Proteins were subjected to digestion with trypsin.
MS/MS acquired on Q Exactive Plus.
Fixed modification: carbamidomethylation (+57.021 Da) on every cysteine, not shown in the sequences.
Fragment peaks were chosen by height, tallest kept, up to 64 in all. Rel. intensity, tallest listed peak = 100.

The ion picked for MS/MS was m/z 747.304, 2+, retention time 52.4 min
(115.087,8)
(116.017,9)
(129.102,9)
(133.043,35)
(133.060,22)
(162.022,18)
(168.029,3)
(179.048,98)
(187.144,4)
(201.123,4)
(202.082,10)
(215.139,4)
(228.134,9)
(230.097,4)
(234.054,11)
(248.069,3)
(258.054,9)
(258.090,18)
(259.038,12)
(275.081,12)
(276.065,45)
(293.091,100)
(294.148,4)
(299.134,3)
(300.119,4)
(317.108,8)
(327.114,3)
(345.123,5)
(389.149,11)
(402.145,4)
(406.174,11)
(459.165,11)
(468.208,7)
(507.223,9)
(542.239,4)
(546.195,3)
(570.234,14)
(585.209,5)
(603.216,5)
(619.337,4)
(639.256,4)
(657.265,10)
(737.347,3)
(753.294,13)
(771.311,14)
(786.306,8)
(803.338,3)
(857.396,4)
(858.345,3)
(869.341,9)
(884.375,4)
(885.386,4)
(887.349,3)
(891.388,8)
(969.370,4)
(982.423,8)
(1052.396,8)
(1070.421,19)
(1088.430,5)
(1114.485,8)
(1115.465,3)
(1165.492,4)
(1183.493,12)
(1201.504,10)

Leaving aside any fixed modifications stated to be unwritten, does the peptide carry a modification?
None to report.

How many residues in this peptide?
15 residues.

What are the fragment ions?
179.05 (y1 +C), 293.09 (y2 +N), 406.17 (y3 +L), 507.22 (y4 +T), 891.39 (y8), 202.08 (b3 +GGS), 299.13 (b4 +P), 459.17 (b5 +C), 546.20 (b6 +S), 603.22 (b7 +G), 771.31 (b9 +PA), 858.35 (b10 +S), 1088.43 (b12 +ET), 1201.50 (b13 +L), 275.08 (y2-H2O), 276.07 (y2-NH3), 389.15 (y3-NH3), 585.21 (b7-H2O), 753.29 (b9-H2O), 969.37 (b11-H2O), 1070.42 (b12-H2O), 1183.49 (b13-H2O), 187.14 (TL-CO internal), 215.14 (TL internal), 228.13 (LN internal), 230.10 (PC-CO internal), 248.07 (CS internal), 258.09 (PC internal), 327.11 (SPC-H2O internal), 345.12 (SPC internal), 402.15 (GSPC internal), 570.23 (PCSGPA internal), 133.04 (Imm-C(cam))

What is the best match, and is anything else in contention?
GGSPCSGPASETLNC 99%